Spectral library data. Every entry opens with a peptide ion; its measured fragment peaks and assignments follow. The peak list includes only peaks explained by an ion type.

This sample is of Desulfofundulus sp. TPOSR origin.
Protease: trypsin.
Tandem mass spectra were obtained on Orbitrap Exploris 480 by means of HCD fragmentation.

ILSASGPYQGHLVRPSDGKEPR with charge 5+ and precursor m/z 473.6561
110.072 1.000 (Imm-H) / 136.076 0.145 (Imm-Y) / 175.120 0.311 (y1) / 199.181 0.338 (a2) /
227.176 0.127 (b2) / 272.173 0.270 (y2) / 570.811 0.108 (y10(2+)) / 580.302 0.116 (y15(3+)) /
612.658 0.326 (b18(3+)) / 627.351 0.099 (y11(2+)) / 631.666 0.304 (y17(3+)) / 660.677 0.414 (y18(3+)) /
724.398 0.258 (y13(2+)) / 788.424 0.156 (y14(2+)) / 869.955 0.139 (y15(2+))
Confidence: 0.99

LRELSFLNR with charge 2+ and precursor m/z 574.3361
102.055 0.121 (Imm-E) / 112.087 0.109 (Imm-R-NH3) / 120.081 0.356 (Imm-F) / 158.093 0.130 (y1-NH3) /
175.120 1.000 (y1) / 253.166 0.262 (b2-NH3) / 270.193 0.085 (b2) / 272.134 0.125 (y2-NH3) /
382.208 0.122 (b3-NH3) / 509.282 0.175 (y8-NH3(2+)) / 565.820 0.509 (precursor-NH3(2+)) / 636.348 0.250 (y5) /
746.423 0.311 (b6) / 749.436 0.239 (y6) / 859.515 0.243 (b7) / 878.475 0.507 (y7) /
973.542 0.392 (b8) / 1017.542 0.157 (y8-NH3)
Confidence: 0.99

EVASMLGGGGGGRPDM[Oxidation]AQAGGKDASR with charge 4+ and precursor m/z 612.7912
104.053 0.160 (Imm-M) / 131.082 0.052 (internal AS-CO) / 159.077 0.053 (internal AS) / 175.120 0.064 (y1) /
191.086 0.077 (internal SM-CO) / 201.124 0.573 (a2) / 211.109 0.106 (b2-H2O) / 217.139 0.126 (internal ML-CO) /
219.081 0.128 (internal SM) / 229.119 0.182 (b2) / 245.133 0.061 (internal ML) / 272.108 0.164 (internal ASM-H2O) /
282.146 0.072 (b3-H2O) / 290.119 0.086 (internal ASM) / 300.155 0.047 (b3) / 333.189 0.074 (y3) /
345.681 0.052 (y7(2+)) / 369.178 0.215 (b4-H2O) / 381.201 0.075 (y8(2+)) / 448.215 0.058 (y4) /
500.222 0.088 (b5-H2O) / 568.601 0.107 (y18(3+)) / 587.609 0.187 (y19(3+)) / 587.944 0.235 (y19(3+) isotope) /
606.617 1.000 (y20(3+)) / 644.312 0.678 (y21(3+)) / 687.993 0.105 (y22(3+)) / 690.356 0.213 (y7) /
716.998 0.051 (y23(3+)) / 740.685 0.080 (y24(3+)) / 761.392 0.191 (y8) / 795.377 0.051 (y16(2+)) /
823.882 0.129 (y17(2+)) / 848.912 0.059 (y19-CH4SO(2+)) / 852.406 0.143 (y18(2+)) / 872.404 0.052 (y19-NH3(2+)) /
877.428 0.252 (y20-CH4SO(2+)) / 880.914 0.287 (y19(2+)) / 889.452 0.045 (y9) / 900.909 0.059 (y20-NH3(2+)) /
901.418 0.071 (y20-NH3(2+) isotope) / 909.423 0.934 (y20(2+)) / 933.964 0.071 (y21-CH4SO(2+)) / 965.965 0.217 (y21(2+))
Confidence: 0.99